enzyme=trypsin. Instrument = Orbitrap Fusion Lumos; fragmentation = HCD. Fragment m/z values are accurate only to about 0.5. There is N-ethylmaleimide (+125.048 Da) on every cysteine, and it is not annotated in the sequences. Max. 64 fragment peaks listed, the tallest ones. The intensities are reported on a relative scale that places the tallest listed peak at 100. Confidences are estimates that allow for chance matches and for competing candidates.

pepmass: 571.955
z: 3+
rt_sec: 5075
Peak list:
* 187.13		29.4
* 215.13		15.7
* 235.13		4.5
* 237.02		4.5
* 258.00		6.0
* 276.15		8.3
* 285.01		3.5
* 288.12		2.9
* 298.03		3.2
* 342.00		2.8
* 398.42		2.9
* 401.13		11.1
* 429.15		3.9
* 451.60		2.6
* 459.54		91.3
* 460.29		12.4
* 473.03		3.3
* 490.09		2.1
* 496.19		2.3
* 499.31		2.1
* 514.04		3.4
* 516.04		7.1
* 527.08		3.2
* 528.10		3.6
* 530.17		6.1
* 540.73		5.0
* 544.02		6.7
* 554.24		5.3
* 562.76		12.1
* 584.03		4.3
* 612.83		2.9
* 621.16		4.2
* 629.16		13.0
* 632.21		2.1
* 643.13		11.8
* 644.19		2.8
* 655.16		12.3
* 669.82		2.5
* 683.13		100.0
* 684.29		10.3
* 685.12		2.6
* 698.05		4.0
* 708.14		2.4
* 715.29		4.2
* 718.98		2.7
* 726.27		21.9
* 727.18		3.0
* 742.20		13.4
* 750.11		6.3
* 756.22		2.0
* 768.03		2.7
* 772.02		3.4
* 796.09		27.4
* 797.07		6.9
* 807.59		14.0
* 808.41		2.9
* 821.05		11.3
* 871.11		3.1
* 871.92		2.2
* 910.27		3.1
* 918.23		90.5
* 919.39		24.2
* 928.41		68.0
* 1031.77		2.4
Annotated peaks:
| m/z | ion |
|---|---|
| 276.15 | y2 |
| 490.09 | y4 |
| 621.16 | y5 |
| 750.11 | y6 |
| 821.05 | y7 |
| 918.23 | y8 |
| 459.54 | y8(2+) |
| 516.04 | y9(2+) |
| 237.02 | b2 |
| 683.13 | b6 |
| 796.09 | b7 |
| 612.83 | b11(2+) |
| 258.00 | y2-H2O |
| 655.16 | a6 |
| 684.29 | b6 M+1 |
| 797.07 | b7 M+1 |
| 919.39 | y8 M+1 |
Best hit: HVFDAIIPAEMVDEK, confident, 99%
Chemical formula: C77H120N18O24S | Theoretical neutral mass: 1712.8444 Da | Explained intensity: 55% | Cleavages seen: 8 of 14 | Observed mass: 1712.843 Da